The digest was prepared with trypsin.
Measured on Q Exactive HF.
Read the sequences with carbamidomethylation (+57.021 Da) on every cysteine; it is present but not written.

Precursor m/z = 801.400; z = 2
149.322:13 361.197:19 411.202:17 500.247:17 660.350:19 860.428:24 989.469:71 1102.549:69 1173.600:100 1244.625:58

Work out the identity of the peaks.
361.20 is y2; 660.35 is y5; 860.43 is y7; 989.47 is y8; 1102.55 is y9; 1173.60 is y10; 1244.63 is y11; 500.25 is b6; 411.20 is b5-H2O

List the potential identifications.
TGAQAAIEAEGLEWR
Confidence in the match: 0.99
Not ruled out: none